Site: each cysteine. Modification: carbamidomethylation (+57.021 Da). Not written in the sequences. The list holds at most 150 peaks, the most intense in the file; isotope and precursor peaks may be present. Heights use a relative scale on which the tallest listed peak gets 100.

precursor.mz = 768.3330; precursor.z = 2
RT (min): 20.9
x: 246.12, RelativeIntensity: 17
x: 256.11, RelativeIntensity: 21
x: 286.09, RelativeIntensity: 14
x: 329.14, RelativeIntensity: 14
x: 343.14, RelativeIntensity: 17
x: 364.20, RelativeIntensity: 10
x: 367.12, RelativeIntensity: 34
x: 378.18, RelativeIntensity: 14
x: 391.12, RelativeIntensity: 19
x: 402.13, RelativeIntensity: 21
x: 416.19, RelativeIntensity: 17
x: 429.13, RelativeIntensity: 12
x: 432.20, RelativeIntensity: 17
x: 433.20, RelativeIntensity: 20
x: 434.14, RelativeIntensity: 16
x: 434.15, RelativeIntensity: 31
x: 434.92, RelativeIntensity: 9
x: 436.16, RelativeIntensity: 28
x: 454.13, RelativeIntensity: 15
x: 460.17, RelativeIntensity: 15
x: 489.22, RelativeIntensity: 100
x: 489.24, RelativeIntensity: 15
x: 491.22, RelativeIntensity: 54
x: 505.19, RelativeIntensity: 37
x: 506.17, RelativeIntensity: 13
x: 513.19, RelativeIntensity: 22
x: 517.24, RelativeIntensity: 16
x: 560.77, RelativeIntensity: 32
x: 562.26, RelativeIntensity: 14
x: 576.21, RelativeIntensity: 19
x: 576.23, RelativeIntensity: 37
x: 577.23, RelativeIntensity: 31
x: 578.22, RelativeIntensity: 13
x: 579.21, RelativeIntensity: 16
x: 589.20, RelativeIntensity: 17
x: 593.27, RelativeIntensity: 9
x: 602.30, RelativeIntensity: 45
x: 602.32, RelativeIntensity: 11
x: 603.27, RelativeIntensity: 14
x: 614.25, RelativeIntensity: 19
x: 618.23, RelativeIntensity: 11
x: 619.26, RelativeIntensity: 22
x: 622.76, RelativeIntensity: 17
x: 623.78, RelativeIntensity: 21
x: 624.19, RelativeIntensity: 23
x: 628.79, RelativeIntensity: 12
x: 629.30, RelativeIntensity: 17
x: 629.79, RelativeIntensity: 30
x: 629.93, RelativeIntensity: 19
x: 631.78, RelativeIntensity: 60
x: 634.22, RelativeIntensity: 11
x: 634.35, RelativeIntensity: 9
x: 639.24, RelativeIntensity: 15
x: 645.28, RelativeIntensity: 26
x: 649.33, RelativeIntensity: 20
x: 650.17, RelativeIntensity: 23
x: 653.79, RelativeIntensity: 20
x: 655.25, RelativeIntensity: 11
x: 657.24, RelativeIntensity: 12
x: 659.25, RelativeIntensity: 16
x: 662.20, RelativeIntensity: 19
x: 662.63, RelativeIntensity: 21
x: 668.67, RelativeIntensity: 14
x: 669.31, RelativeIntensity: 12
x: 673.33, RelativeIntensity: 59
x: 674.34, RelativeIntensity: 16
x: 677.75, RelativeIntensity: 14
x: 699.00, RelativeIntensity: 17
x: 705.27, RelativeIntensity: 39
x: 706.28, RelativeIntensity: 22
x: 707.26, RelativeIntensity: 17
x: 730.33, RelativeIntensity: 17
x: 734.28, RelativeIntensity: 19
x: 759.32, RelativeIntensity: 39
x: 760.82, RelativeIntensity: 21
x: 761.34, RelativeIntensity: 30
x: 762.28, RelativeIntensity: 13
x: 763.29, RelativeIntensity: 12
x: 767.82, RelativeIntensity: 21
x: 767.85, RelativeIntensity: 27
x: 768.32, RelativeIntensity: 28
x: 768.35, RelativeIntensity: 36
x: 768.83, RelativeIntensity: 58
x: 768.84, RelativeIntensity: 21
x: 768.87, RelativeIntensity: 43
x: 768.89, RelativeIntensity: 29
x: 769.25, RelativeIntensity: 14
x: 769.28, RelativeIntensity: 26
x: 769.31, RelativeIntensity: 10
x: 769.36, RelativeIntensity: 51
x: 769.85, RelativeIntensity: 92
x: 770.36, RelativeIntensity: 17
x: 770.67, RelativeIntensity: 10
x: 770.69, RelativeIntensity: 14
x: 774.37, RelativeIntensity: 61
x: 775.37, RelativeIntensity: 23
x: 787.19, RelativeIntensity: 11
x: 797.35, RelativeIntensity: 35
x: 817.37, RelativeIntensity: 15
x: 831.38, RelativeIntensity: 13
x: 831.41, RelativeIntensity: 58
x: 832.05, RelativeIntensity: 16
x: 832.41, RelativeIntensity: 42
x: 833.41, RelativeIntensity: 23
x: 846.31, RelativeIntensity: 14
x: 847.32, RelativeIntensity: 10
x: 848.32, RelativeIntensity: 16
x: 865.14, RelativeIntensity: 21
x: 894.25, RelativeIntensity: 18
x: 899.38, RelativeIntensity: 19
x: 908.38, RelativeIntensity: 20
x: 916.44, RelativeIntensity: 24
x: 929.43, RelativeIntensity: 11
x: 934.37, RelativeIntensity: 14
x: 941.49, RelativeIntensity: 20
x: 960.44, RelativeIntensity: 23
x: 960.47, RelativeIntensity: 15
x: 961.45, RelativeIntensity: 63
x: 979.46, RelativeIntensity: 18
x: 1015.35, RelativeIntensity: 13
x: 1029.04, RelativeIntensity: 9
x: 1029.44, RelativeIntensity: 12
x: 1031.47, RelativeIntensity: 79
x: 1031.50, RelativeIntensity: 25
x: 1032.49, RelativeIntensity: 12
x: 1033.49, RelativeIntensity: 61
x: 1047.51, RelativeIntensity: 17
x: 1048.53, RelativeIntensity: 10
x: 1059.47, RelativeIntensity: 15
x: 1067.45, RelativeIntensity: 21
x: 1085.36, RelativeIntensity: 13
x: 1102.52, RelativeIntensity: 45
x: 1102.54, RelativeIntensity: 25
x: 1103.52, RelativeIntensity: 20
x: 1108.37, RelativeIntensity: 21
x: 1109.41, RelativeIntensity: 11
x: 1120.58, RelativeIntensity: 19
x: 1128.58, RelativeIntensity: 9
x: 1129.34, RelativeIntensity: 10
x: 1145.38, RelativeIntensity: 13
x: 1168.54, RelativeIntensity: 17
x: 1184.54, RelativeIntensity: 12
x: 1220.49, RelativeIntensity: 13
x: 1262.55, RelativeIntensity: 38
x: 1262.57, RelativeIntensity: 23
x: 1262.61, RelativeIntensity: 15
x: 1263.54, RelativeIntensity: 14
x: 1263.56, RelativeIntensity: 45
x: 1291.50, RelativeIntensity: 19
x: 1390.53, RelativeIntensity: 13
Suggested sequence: CLCAAEGTALGPCR [very strong, 99%]
Modifications: only the fixed ones; Formula: C60H102N20O21S3; Matched intensity: 22%; Cleavages seen: 10 of 13
Peak labels:
a2	246.12
b2-H2O	256.11
y3	432.20
b3	434.15
y4	489.22
b4	505.19
b5	576.23
y5	602.30
y12 2+	631.78
y6	673.33
y6 13C	674.34
b6	705.27
precursor-H2O 2+	759.32
b7	762.28
y8	831.41
y8 13C	832.41
y8 13C2	833.41
b9	934.37
y9	960.47
b10-H2O	1029.44
y10	1031.50
y11	1102.54
y12	1262.57

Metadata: The sample: organism: Macaca fascicularis; material: sperm. Enzyme used for proteolysis: trypsin. Analysis was carried out on timsTOF Pro.